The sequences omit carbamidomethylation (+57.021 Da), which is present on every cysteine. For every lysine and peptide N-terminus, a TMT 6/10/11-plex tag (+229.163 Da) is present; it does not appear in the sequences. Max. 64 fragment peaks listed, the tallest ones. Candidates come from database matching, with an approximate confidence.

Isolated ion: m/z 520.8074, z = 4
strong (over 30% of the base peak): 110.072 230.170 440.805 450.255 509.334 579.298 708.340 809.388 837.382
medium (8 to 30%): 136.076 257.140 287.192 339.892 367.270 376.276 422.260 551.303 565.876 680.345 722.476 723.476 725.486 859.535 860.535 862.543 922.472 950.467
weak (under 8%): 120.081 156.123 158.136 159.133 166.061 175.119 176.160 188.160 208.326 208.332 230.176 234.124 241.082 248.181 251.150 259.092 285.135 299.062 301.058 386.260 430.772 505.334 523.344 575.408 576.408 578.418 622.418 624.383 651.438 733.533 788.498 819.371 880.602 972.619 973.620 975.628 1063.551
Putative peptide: GYEEEIIHFKK
Conf.: secure, 99%
Formula: C89[13C]12H157N18[15N]3O25
Precursor error: +1.5 ppm
Matched intensity: 81%
Cleavages seen: 10 of 10
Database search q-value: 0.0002
Protein: DNA repair protein RAD50 (RAD50, Q92878)
Order not shown by the fragments: none
Annotated peaks: 376.276 y1, 733.533 y2, 367.270 y2²⁺, 880.602 y3, 440.805 y3²⁺, 509.334 y4²⁺, 339.892 y4³⁺, 565.876 y5²⁺, 622.418 y6²⁺, 287.192 b1, 450.255 b2, 579.298 b3, 708.340 b4, 837.382 b5, 950.467 b6, 1063.551 b7, 819.371 b5-H2O, 422.260 a2, 551.303 a3, 680.345 a4, 809.388 a5, 922.472 a6, 241.082 internal EE-H2O, 251.150 internal IH, 257.140 internal HF-CO, 259.092 internal EE, 285.135 internal HF, 505.334 internal FK, 110.072 H immonium, 120.081 F immonium, 136.076 Y immonium, 230.170 tag ion

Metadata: Species of origin: Homo sapiens. Experimental condition: run type: fraction series; material: cells; fraction: 5. Digested with trypsin. MS instrument: Q Exactive HF | fragmentation: HCD.